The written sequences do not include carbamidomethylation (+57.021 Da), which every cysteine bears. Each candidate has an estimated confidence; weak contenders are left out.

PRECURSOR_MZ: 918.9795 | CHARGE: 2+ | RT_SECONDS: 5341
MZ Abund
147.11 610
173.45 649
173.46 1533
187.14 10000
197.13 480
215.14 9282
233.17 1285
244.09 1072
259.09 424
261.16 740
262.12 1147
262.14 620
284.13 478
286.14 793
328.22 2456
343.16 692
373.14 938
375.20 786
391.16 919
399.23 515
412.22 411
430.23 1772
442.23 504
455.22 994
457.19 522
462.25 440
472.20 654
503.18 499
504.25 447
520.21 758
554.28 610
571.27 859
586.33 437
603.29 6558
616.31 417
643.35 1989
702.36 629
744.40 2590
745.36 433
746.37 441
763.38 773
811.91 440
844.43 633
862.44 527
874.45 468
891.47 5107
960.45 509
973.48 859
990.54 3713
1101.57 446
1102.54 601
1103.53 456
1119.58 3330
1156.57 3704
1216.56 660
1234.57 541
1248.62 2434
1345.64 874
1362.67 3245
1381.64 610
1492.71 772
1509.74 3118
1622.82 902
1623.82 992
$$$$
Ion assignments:
147.11	y1
262.14	y2
430.23	y4
586.33	y5
643.35	y6
744.40	y7
891.47	y8
990.54	y9
1119.58	y10
1248.62	y11
1362.67	y12
1509.74	y13
1622.82	y14
811.91	y14++
215.14	b2
328.22	b3
412.22	y4-H2O
874.45	y8-NH3
1101.57	y10-H2O
616.31	y11-NH3++
1345.64	y12-NH3
1492.71	y13-NH3
746.37	y13-H2O++
197.13	b2-H2O
187.14	a2
233.17	internal IF-CO
244.09	internal NE
259.09	internal EE
261.16	internal IF
262.12	internal FN
284.13	internal PAD
373.14	internal NEE
375.20	internal IFN
391.16	internal FNE
462.25	internal FTGR
472.20	internal NEEV
504.25	internal IFNE
520.21	internal FNEE
1623.82	y14 isotope
Call: TIIFNEEVFTGRPADK
Confidence: 0.99
Modifications: none
Monoisotopic mass: 1835.9418 Da
Backbone bonds with an ion: 13 of 15
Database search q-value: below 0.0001
Protein's organism: Fusobacterium nucleatum
Residues the ladder does not order: T1-I2, P13-A14

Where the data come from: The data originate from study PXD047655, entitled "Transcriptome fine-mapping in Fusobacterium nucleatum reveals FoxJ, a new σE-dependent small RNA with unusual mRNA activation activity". The analysed material came from Fusobacterium nucleatum subsp. nucleatum ATCC 23726. Sample details: strain: ATCC 23726; material: cells; genome: NZ_CP028109.1. The protein sample was treated with trypsin for digestion. Instrument: Orbitrap Fusion (fragmentation by HCD).